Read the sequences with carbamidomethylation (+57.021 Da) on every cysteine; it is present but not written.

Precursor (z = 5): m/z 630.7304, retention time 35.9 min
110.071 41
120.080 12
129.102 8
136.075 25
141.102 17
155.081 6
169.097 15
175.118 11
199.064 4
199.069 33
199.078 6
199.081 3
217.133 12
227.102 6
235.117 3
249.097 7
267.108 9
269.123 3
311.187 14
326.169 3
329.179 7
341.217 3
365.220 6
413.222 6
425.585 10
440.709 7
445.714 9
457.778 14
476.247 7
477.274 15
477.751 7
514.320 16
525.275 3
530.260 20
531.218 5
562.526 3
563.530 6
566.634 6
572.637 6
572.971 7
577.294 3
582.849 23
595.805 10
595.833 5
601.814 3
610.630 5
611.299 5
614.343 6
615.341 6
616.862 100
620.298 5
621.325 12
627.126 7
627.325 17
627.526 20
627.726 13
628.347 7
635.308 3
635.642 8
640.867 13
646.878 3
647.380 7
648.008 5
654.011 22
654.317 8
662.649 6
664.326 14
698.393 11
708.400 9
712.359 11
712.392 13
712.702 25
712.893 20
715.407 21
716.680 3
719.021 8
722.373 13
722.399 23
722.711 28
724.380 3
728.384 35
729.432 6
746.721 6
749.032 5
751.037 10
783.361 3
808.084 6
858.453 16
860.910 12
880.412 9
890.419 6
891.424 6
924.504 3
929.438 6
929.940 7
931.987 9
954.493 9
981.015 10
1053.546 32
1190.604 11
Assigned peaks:
immonium H	110.071
b2-NH3^2+	120.080
y1	175.118
PVE internal	326.169
y6^2+	365.220
b8^2+	413.222
y8^2+	457.778
y12^3+	477.274
y9^2+	514.320
PFGGGN[Deamidated] internal	531.218
y16^3+	572.637
y16^3+ 13C	572.971
y10^2+	582.849
b11^2+	595.805
b6	614.343
parent-H2O^5+	627.126
parent-NH3^5+	627.325
parent-NH3^5+ 13C	627.526
parent-NH3^5+ 13C2	627.726
y11^2+	646.878
y18^3+	654.011
b19^3+	662.649
y12^2+	715.407
b7	728.384
y6	729.432
y22^3+	808.084
y16^2+	858.453
b17^2+	860.910
b9	924.504
b18^2+	929.438
b18^2+ 13C	929.940
y17^2+	931.987
b10	1053.546
b11	1190.604
Putative IDs:
  VRGVAMNPVEHPFGGGN[Deamidated]HQHIGKPSTIRR - confident, 99%
Elemental formula: C136H217N47O38S
Calculated monoisotopic mass: 3148.6213 Da
Intensity explained: 38%
Backbone bonds with an ion: 15 of 28
Source protein: Large ribosomal subunit protein uL2 (RPL8, P62917)
Location: 199-227
Organism: Homo sapiens
Observed mass: 3148.616 Da
Residues whose order the peaks leave open: V1-M6, G14-N17, G22-K23, P24-R28

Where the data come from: Material from Homo sapiens was analysed. Digestion was done with trypsin. For these spectra the fragmentation method was HCD.